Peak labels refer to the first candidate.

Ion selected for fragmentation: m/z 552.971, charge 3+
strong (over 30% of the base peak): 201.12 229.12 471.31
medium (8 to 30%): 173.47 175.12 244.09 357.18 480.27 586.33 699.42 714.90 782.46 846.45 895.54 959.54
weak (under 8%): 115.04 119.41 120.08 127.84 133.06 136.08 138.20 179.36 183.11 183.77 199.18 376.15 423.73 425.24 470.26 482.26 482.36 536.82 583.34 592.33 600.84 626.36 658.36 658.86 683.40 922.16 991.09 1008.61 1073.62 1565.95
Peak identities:
175.12 y1 +R
471.31 y4 +PAK
586.33 y5 +D
699.42 y6 +L
846.45 y7 +M[Oxidation]
423.73 y7²⁺
959.54 y8 +L
480.27 y8²⁺
536.82 y9²⁺ +I
600.84 y10²⁺ +Q
658.36 y11²⁺ +D
714.90 y12²⁺ +L
229.12 b2 +DL
782.46 y7-CH4SO
895.54 y8-CH4SO
592.33 y10-NH3²⁺
626.36 y11-CH4SO²⁺
201.12 a2
244.09 internal DQ
357.18 internal LDQ
470.26 internal LLDQ
658.86 y11²⁺ M+1
First choice: DLLDQILM[Oxidation]LDPAKR
Confidence: very strong
Modified residues: oxidation on M8
Molecular formula: C72H125N19O23S
Monoisotopic mass: 1655.8916 Da
Backbone bonds with an ion: 10 of 13
Taxon: Homo sapiens
Residues the ladder does not order: D1-L2, P11-K13

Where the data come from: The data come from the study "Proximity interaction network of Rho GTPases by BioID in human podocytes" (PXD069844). Sample origin: Homo sapiens. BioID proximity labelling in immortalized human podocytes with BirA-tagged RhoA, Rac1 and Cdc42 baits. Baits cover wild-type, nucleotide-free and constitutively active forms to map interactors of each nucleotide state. The sample: material: immortalized podocytes, streptavidin pulldown. Peptides were generated by digestion with trypsin. Spectra were acquired on Orbitrap Fusion.